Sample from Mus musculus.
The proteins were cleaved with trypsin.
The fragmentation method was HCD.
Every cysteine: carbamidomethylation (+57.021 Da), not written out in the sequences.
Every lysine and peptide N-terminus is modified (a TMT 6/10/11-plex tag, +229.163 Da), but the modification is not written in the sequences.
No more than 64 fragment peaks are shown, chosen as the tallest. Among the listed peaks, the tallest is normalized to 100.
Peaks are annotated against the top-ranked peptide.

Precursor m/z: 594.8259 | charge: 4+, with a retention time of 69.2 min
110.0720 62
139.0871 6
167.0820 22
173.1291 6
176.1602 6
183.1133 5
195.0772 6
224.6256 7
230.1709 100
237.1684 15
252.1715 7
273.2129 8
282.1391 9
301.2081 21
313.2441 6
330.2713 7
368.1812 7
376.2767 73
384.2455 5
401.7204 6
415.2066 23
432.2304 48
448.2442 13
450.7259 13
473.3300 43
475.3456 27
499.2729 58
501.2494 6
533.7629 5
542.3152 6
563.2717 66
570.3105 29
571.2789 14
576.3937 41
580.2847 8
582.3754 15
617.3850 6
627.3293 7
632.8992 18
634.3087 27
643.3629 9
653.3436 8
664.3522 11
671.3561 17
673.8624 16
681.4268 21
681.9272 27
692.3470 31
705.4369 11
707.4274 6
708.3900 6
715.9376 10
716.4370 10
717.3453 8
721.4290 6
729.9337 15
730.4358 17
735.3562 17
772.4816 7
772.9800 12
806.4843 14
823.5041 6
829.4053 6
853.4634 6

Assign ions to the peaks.
376.2767: y1 +K
475.3456: y2 +V
576.3937: y3 +T
705.4369: y4 +E
806.4843: y5 +T
582.3754: y6^2 +K
632.8992: y7^2 +T
681.4268: y8^2 +P
301.2081: b1 +A
448.2442: b2 +M[Oxidation]
563.2717: b3 +D
634.3087: b4 +A
735.3562: b5 +T
715.9376: y9-H3PO4^2
772.4816: y10-H3PO4^2
384.2455: b2-CH4SO
499.2729: b3-CH4SO
570.3105: b4-CH4SO
671.3561: b5-CH4SO
717.3453: b5-H2O
273.2129: a1
230.1709: cleaved tag
681.9272: y8^2 M+1
716.4370: y9-H3PO4^2 M+1
772.9800: y10-H3PO4^2 M+1

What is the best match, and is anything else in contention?
AM[Oxidation]DATLS[Phospho]PTKTETVK (high, 99%)